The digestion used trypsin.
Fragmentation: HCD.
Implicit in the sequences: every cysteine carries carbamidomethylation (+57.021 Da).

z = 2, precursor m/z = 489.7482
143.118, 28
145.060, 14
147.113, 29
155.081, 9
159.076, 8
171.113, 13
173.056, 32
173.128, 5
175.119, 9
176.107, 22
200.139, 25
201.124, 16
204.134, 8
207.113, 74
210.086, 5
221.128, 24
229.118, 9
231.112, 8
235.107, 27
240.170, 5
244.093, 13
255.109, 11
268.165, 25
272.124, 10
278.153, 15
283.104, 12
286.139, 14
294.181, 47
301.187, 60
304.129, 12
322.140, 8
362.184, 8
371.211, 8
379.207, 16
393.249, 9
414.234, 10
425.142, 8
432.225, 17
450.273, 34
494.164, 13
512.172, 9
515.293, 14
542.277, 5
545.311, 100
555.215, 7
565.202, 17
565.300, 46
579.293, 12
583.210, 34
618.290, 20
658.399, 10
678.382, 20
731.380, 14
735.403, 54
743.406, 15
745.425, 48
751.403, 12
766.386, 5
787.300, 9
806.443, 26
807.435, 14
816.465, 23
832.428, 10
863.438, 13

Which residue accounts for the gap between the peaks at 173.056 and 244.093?
Taking the difference yields 71.037, in agreement with alanine (A), residue mass 71.037.

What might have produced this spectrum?
  GDAGLN(+0.98)GVFK (99%)

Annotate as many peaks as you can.
a2 = 145.060 | y1 = 147.113 | b2 = 173.056 | b3 = 244.093 | internal-N(+0.98)GV = 272.124 | b4-H2O = 283.104 | internal-GLN(+0.98) = 286.139 | y2 = 294.181 | y3 = 393.249 | y4 = 450.273 | y5 = 565.300 | y6 = 678.382 | y7 = 735.403 | y8 = 806.443